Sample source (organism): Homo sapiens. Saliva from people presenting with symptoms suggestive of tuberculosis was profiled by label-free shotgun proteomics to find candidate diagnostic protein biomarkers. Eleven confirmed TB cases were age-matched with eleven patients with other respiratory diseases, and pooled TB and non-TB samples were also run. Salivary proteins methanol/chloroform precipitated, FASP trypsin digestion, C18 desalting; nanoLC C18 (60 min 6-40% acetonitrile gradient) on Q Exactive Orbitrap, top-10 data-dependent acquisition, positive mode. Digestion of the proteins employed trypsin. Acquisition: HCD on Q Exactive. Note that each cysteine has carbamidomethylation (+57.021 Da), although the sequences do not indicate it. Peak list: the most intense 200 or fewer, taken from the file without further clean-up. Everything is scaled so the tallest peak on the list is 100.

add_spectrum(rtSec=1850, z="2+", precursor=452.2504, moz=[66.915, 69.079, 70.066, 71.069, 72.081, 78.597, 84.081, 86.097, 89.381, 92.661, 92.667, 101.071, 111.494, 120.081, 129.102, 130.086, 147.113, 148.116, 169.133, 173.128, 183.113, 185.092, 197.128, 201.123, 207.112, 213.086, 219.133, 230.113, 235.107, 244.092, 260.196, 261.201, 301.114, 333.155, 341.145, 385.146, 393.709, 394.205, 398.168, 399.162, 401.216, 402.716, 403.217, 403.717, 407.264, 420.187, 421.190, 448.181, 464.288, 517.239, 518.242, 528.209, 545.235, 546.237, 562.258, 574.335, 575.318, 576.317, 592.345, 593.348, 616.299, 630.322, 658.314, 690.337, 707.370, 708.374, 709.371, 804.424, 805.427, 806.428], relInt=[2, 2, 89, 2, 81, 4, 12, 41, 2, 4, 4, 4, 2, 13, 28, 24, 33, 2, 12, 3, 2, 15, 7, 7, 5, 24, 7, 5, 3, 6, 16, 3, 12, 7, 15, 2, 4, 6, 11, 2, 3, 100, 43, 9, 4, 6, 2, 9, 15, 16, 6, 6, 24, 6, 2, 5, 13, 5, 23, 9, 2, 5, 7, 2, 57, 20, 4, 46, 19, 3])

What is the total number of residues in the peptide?
8 amino acid residues.

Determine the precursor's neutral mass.
902.486 Da, obtained as 2 × (m/z − 1.00728).

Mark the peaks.
147.113 is y1 | 260.196 is y2 | 407.264 is y3 | 464.288 is y4 | 592.345 is y5 | 707.370 is y6 | 804.424 is y7 | 402.716 is y7++ | 197.128 is b2 | 129.102 is y1-H2O | 130.086 is y1-NH3 | 575.318 is y5-NH3 | 393.709 is y7-H2O++ | 394.205 is y7-NH3++ | 169.133 is a2 | 185.092 is internal-PD-CO | 213.086 is internal-PD | 244.092 is internal-DQ | 301.114 is internal-DQG | 333.155 is internal-QGF | 341.145 is internal-PDQ | 398.168 is internal-PDQG | 448.181 is internal-DQGF | 545.235 is internal-PDQGF | 658.314 is internal-PDQGFI | 70.066 is immonium P | 72.081 is immonium V | 84.081 is immonium K-NH3 | 86.097 is immonium L/I | 101.071 is immonium Q | 120.081 is immonium F | 71.069 is immonium P iso1 | 148.116 is y1 iso1 | 261.201 is y2 iso1 | 403.217 is y7++ iso1 | 403.717 is y7++ iso2 | 546.237 is internal-PDQGF iso1 | 576.317 is y5-NH3 iso1 | 593.348 is y5 iso1 | 708.374 is y6 iso1 | 709.371 is y6 iso2 | 805.427 is y7 iso1 | 806.428 is y7 iso2

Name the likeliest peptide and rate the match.
VPDQGFIK, 99%

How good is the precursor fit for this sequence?
theoretical_mz=452.2504; error=+0.1 ppm.

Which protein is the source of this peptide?
Small proline-rich protein 3 (SPRR3, Q9UBC9), residues 117 to 124.